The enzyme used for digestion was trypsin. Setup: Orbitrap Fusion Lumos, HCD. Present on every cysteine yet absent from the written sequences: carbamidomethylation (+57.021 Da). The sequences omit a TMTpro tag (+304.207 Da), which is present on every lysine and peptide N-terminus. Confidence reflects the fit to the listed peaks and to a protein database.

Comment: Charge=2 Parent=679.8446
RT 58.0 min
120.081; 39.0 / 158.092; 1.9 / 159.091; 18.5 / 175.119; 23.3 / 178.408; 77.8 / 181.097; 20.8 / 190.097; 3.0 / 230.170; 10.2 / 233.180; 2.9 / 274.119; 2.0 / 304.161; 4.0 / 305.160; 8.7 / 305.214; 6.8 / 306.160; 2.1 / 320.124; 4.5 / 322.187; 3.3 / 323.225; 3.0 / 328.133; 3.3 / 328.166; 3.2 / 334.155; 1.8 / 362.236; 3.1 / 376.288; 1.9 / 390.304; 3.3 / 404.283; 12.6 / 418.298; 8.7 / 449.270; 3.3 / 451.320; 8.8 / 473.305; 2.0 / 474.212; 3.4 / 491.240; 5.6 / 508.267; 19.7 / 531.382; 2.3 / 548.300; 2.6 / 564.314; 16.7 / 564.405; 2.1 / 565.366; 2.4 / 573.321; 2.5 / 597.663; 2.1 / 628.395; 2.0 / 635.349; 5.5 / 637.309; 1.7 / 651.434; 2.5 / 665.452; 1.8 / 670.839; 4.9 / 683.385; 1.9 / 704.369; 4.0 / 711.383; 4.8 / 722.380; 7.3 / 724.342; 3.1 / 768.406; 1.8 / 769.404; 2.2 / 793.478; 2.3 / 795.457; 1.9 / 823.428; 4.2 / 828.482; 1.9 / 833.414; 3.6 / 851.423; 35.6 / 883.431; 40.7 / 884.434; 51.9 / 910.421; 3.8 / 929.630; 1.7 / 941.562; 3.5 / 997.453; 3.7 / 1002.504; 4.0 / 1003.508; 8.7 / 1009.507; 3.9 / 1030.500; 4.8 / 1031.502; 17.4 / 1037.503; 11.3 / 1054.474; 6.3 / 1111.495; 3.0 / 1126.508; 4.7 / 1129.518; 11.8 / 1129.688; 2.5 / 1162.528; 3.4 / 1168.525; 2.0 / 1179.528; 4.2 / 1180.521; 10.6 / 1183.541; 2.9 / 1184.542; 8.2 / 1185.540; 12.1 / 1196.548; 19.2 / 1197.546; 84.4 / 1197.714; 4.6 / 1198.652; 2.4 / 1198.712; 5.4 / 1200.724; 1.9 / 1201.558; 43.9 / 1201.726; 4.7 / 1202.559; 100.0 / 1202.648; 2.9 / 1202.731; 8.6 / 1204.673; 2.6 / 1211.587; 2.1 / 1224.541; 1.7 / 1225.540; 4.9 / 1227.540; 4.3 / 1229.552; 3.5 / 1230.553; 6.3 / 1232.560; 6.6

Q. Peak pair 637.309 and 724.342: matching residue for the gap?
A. A difference of 87.033 is observed; it matches serine (S), residue mass 87.032.

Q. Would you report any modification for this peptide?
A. None to report.

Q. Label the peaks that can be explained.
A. [(175.12, "y1+ +R"), (322.19, "y2+ +F"), (508.27, "y3+ +W"), (637.31, "y4+ +E"), (724.34, "y5+ +S"), (910.42, "y6+ +W"), (997.45, "y7+ +S"), (362.24, "b1+ +G"), (449.27, "b2+ +S"), (635.35, "b3+ +W"), (722.38, "b4+ +S"), (851.42, "b5+ +E"), (1037.50, "b6+ +W"), (158.09, "y1-NH3+"), (305.16, "y2-NH3+"), (491.24, "y3-NH3+"), (704.37, "b4-H2O+"), (833.41, "b5-H2O+"), (823.43, "a5+"), (1009.51, "a6+"), (670.84, "p-H2O++"), (120.08, "imm(F)"), (159.09, "imm(W)"), (305.21, "cleaved tag")]

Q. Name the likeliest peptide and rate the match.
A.
1. GSWSEWFR | 99%

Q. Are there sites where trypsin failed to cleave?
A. No.

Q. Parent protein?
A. Thiosulfate sulfurtransferase (TST, Q16762), residues 274 to 281.

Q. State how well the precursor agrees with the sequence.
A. Against the calculated m/z of 679.8443, the error is +0.5 ppm.

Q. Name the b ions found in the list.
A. b1, b2, b3, b4, b5 and b6.